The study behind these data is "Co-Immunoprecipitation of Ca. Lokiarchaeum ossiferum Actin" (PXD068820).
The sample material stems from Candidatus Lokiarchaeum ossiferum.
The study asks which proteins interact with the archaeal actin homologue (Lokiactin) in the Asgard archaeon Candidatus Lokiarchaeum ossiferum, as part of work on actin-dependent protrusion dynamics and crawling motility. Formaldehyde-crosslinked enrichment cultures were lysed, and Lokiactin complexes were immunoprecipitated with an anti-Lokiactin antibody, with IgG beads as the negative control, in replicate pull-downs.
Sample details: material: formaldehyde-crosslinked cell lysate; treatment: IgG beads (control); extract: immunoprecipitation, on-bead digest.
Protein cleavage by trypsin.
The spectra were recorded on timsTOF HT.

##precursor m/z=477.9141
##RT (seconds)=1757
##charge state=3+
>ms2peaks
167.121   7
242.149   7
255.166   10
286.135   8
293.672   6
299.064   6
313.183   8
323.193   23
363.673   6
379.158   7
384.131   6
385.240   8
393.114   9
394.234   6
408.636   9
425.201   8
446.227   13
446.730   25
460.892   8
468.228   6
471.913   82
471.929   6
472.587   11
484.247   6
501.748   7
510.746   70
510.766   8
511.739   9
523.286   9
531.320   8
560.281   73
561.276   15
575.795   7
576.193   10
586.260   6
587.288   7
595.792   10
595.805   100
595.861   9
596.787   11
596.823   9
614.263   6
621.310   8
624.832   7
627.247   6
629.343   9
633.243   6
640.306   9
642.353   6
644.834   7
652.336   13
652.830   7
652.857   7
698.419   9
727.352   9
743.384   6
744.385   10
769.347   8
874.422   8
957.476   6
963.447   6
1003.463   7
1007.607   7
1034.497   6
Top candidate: QLAVEMDNTVRR - 0.99
PTMs: none; Precursor mass error: -6.6 ppm; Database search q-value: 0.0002; Protein: F420-non-reducing hydrogenase iron-sulfur subunit D domain-containing protein (NEF87_004619, A0ABY6I0I7); Location: 43-54; Order not fixed by the main ion series: M6-D7, N8-R12
Assignments: 242.149 is b_2 | 313.183 is b_3 | 323.193 is y_5++ | 446.227 is y_7++ | 471.913 is p-H2O+++ | 501.748 is y_8-H2O++ | 510.746 is y_8++ | 523.286 is b_5-H2O | 560.281 is y_9++ | 587.288 is y_10-NH3++ | 595.805 is y_10++ | 652.336 is y_11++ | 743.384 is y_6-NH3 | 769.347 is b_7-H2O | 874.422 is y_7-NH3 | 1003.463 is y_8-NH3